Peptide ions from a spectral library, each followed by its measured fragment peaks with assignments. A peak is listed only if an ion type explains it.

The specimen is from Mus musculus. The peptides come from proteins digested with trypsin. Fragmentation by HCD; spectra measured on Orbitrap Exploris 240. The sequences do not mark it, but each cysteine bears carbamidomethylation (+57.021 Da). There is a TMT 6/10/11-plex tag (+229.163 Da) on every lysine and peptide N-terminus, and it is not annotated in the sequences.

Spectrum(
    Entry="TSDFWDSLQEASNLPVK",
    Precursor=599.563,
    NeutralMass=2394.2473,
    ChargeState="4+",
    ions={120.079: (19, "imm(F)"), 159.089: (41, "imm(W)"), 173.126: (5, "internal SL-CO"), 201.120: (3, "internal SL"), 202.079: (4, "internal SN"), 230.167: (8, "intact tag"), 258.104: (9, "internal QE"), 286.698: (14, "y(3)++"), 302.109: (5, "internal WD"), 311.130: (3, "internal QEA-H2O"), 329.140: (3, "internal QEA"), 331.213: (4, "b(1)+"), 376.270: (46, "y(1)+"), 475.337: (27, "y(2)+"), 533.269: (60, "b(3)+"), 572.388: (100, "y(3)+"), 652.341: (5, "a(4)+"), 680.334: (56, "b(4)+"), 685.468: (5, "y(4)+"), 838.416: (4, "a(5)+"), 866.410: (11, "b(5)+"), 886.540: (3, "y(6)+"), 981.435: (23, "b(6)+"), 1050.457: (15, "b(7)-H2O+"), 1068.465: (15, "b(7)+"), 1163.536: (3, "b(8)-H2O+"), 1181.546: (5, "b(8)+")}
)
Match confidence: confident

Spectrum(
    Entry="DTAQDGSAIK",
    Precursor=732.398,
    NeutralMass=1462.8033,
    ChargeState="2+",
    ions={230.166: (83, "intact tag"), 345.192: (48, "b(1)+"), 376.270: (69, "y(1)+"), 418.243: (18, "a(2)+"), 446.238: (36, "b(2)+"), 489.280: (15, "a(3)+"), 489.352: (31, "y(2)+"), 517.274: (36, "b(3)+"), 560.388: (22, "y(3)+"), 617.336: (13, "a(4)+"), 645.331: (34, "b(4)+"), 647.419: (12, "y(4)+"), 704.439: (92, "y(5)+"), 723.392: (18, "parent-H2O++"), 723.884: (13, "parent-NH3++"), 760.355: (100, "b(5)+"), 817.375: (17, "b(6)+"), 819.464: (33, "y(6)+"), 876.412: (17, "a(7)+"), 886.395: (9, "b(7)-H2O+"), 904.406: (43, "b(7)+"), 947.446: (12, "a(8)+"), 947.520: (19, "y(7)+"), 957.430: (12, "b(8)-H2O+"), 975.442: (47, "b(8)+"), 1018.555: (17, "y(8)+"), 1088.524: (29, "b(9)+"), 1119.602: (26, "y(9)+")}
)
Match confidence: confident

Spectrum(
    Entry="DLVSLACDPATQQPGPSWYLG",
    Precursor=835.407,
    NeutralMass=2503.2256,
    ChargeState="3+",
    ions={133.041: (13, "imm(C(cam))"), 136.074: (59, "imm(Y)"), 155.079: (13, "internal PG"), 159.089: (38, "imm(W)"), 169.095: (13, "internal PA"), 189.120: (23, "y(2)+"), 230.110: (12, "internal TQ"), 230.166: (12, "intact tag"), 252.130: (15, "internal PGP"), 270.141: (9, "internal PAT"), 276.061: (11, "internal CD"), 339.161: (12, "internal PGPS"), 345.191: (15, "b(1)+"), 347.096: (9, "internal ACD"), 458.274: (28, "b(2)+"), 525.236: (9, "internal PGPSW"), 526.254: (14, "internal PATQQ"), 557.341: (51, "b(3)+"), 626.361: (38, "b(4)-H2O+"), 644.371: (77, "b(4)+"), 688.297: (10, "internal PGPSWY"), 729.458: (11, "a(5)+"), 739.443: (21, "b(5)-H2O+"), 757.452: (54, "b(5)+"), 828.488: (57, "b(6)+"), 876.410: (11, "y(8)+"), 988.518: (14, "b(7)+"), 1103.541: (100, "b(8)+"), 1271.621: (9, "b(10)+")}
)
Match confidence: confident